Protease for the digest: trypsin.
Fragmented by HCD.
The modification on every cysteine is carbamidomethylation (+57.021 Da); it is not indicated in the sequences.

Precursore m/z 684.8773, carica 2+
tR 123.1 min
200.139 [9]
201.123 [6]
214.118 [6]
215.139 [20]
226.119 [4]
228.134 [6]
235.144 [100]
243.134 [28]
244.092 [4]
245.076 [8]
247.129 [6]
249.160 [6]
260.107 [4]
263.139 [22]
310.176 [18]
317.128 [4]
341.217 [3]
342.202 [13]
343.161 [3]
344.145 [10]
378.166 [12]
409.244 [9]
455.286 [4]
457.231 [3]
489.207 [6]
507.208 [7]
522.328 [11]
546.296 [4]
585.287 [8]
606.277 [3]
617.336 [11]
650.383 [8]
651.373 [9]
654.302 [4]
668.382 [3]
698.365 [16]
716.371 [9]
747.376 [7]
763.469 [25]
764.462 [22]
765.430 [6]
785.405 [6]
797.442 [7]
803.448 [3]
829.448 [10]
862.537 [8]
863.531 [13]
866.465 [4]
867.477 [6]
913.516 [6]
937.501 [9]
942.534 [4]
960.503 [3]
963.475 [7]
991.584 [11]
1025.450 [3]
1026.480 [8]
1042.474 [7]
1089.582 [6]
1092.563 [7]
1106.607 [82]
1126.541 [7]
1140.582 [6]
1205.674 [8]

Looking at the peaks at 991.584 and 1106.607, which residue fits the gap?
The two peaks differ by 115.023; this matches aspartate (D), residue mass 115.027.

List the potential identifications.
YVDQ(+0.98)VLQLVYK
Confidence in the match: firm
Other contenders: none found

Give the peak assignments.
a2 (235.144) | internal-DQ(+0.98) (245.076) | b2 (263.139) | y2 (310.176) | internal-VLQ (341.217) | internal-Q(+0.98)VL (342.202) | internal-VDQ(+0.98) (344.145) | b3 (378.166) | y3 (409.244) | internal-DQ(+0.98)VL (457.231) | b4 (507.208) | y4 (522.328) | b5 (606.277) | y5 (650.383) | y6 (763.469) | y7 (862.537) | b8 (960.503) | y8 (991.584) | y9-17 (1089.582) | y9 (1106.607) | y10 (1205.674)

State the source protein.
Cation-independent mannose-6-phosphate receptor (IGF2R, P11717), residues 1583 to 1593.

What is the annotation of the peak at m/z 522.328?
The peak at m/z 522.328 comes from y4, that is, the last 4 residues (LVYK), charge 1+.

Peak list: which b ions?
b2, b3, b4, b5 and b8.